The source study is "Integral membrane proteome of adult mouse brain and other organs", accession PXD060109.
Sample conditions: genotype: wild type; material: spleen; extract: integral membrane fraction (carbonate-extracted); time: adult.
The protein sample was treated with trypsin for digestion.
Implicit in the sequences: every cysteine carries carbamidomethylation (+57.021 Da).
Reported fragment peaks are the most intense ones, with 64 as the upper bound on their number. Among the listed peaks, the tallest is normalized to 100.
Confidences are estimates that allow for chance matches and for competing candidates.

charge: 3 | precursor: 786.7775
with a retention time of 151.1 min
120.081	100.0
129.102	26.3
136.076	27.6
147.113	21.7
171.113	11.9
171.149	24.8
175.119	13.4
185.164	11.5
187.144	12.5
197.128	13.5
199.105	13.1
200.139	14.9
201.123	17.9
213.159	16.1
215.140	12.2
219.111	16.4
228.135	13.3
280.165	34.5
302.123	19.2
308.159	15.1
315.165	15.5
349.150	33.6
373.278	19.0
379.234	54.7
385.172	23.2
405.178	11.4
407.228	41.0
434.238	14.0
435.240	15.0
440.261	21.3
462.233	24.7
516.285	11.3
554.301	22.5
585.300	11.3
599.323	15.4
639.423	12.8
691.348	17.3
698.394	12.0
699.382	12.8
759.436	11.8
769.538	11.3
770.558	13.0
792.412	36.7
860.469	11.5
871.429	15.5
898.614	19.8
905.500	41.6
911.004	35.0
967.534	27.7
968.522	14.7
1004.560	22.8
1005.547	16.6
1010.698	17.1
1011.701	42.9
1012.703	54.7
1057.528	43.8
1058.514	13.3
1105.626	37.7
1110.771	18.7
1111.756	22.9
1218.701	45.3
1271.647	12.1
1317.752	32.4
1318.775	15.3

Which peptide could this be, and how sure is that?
{"EPVVITMATVVLTVLTHNPAPR": "99%"}

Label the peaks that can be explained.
[(1218.701, "y11"), (905.500, "y8"), (407.228, "b4-18"), (1105.626, "y10"), (792.412, "y7"), (911.004, "y17(2+)"), (1317.752, "y12"), (967.534, "y18(2+)"), (1004.560, "y9"), (554.301, "y5"), (440.261, "y4"), (308.159, "b3-18"), (175.119, "y1"), (199.105, "a2"), (759.436, "y14(2+)"), (860.469, "y16(2+)"), (405.178, "internal TMAT")]

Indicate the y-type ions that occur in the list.
y1, y4, y5, y7, y8, y9, y10, y11, y12, y14, y16, y17 and y18.

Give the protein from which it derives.
Tapasin (Tapbp, Q9R233), residues 151 to 172.